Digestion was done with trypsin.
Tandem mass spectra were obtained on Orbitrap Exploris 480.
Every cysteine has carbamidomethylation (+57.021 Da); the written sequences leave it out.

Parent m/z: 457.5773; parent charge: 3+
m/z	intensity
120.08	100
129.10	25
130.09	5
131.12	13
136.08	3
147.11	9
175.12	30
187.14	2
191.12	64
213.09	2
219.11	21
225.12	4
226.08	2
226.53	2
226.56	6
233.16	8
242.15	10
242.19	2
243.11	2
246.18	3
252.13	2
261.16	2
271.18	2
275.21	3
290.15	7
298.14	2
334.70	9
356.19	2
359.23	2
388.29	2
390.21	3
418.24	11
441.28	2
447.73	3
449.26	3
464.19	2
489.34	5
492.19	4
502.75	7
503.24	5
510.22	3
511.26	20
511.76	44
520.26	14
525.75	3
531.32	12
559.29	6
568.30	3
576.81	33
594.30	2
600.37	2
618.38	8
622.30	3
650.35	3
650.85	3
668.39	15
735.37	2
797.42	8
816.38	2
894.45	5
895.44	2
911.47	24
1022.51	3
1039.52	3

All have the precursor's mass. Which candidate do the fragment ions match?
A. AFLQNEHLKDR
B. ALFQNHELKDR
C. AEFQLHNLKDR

Final answer: A, AFLQNEHLKDR. Matched b and y ion counts: 13 for A, 9 for B and 5 for C.

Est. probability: 99%
Matched peaks: 120.08 [imm(F)], 175.12 [y1+], 191.12 [a2+], 219.11 [b2+], 233.16 [int FL-CO], 242.15 [int LQ], 242.19 [int LK], 243.11 [int QN], 261.16 [int FL], 290.15 [y2+], 334.70 [y5++], 356.19 [int LQN], 390.21 [y6-H2O++], 418.24 [y3+], 447.73 [y7-NH3++], 511.26 [y8-H2O++], 511.76 [y8-NH3++], 520.26 [y8++], 531.32 [y4+], 568.30 [y9-NH3++], 576.81 [y9++], 650.35 [y10++], 650.85 [y10++ isotope], 668.39 [y5+], 797.42 [y6+], 894.45 [y7-NH3+], 911.47 [y7+], 1022.51 [y8-NH3+], 1039.52 [y8+]